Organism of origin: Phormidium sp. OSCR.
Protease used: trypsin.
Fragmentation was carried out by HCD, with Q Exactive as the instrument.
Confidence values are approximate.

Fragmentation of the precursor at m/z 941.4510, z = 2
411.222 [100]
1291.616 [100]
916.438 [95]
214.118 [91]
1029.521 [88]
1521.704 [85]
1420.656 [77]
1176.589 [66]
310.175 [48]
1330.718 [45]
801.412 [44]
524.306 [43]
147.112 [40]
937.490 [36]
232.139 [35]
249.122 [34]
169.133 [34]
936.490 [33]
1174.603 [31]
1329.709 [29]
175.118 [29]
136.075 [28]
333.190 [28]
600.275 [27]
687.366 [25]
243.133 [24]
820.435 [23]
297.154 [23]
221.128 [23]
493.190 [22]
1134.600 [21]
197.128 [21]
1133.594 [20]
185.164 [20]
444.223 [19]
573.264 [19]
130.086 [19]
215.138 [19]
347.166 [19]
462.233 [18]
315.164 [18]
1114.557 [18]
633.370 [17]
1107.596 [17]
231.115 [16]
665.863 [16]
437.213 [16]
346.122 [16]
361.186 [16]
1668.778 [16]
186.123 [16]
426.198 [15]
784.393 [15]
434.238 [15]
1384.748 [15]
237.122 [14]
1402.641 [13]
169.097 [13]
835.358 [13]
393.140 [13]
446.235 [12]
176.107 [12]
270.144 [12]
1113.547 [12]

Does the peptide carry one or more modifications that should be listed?
Negative.

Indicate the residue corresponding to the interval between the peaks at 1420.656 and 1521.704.
The spacing of 101.048 matches threonine (T), whose residue mass is 101.048.

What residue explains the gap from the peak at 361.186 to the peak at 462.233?
The observed gap, 101.047, agrees with the residue mass of threonine (T), 101.048.

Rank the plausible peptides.
1. GGVFTEDFIDNYITYK: firm, 99%

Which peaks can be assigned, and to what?
147.11: y1 +K
310.18: y2 +Y
411.22: y3 +T
524.31: y4 +I
687.37: y5 +Y
801.41: y6 +N
916.44: y7 +D
1029.52: y8 +I
1176.59: y9 +F
1291.62: y10 +D
1420.66: y11 +E
1521.70: y12 +T
1668.78: y13 +F
214.12: b3 +GGV
361.19: b4 +F
462.23: b5 +T
130.09: y1-NH3
1402.64: y11-H2O
444.22: b5-H2O
573.26: b6-H2O
835.36: b8-H2O
186.12: a3
333.19: a4
434.24: a5
197.13: int(IT-H2O)
215.14: int(IT)
221.13: int(FT-CO)
249.12: int(FT)
346.12: int(TED)
393.14: int(DNY)
493.19: int(FTED)
136.08: Y immonium

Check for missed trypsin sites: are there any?
It has none.